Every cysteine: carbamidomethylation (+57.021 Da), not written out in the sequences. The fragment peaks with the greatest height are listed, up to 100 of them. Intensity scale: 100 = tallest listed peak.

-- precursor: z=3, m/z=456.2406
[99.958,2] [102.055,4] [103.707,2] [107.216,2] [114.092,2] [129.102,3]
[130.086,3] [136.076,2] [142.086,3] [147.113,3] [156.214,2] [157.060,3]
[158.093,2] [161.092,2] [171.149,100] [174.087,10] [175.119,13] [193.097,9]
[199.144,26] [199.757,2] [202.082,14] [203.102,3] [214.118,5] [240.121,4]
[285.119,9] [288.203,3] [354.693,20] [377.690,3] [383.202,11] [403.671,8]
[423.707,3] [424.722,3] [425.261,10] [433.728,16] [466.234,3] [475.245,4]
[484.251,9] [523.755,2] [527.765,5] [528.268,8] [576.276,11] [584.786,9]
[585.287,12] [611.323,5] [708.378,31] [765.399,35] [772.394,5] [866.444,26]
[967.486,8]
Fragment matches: 102.055 imm. E, 158.093 y_1-NH3, 171.149 a_2, 174.087 internal NS-CO, 175.119 y_1, 199.144 b_2, 202.082 internal NS, 203.102 internal TT, 214.118 internal VN, 288.203 y_2, 354.693 y_6++, 383.202 y_7++, 424.722 y_8-H2O++, 425.261 y_3, 433.728 y_8++, 475.245 y_9-H2O++, 484.251 y_9++, 527.765 y_10++, 576.276 y_11-NH3++, 584.786 y_11++, 585.287 b_6-NH3, 611.323 y_5, 708.378 y_6, 765.399 y_7, 866.444 y_8, 967.486 y_9
Top hit: VVNSTTGPGEHLR
Confidence: confident, 99%
Other possibilities: none found
Mods: none
Molecular formula: C57H95N19O20
Monoisotopic mass: 1365.7001 Da
Mass error: -0.1 ppm
Explained intensity: 82%
Taxon: Homo sapiens
Measured neutral mass: 1365.700 Da

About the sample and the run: Taxon: Homo sapiens. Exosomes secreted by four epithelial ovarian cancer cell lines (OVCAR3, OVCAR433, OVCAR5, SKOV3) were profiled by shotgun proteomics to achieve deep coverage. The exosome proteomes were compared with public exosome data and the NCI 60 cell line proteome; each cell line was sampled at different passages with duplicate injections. Protease used: trypsin. The fragments were produced by HCD.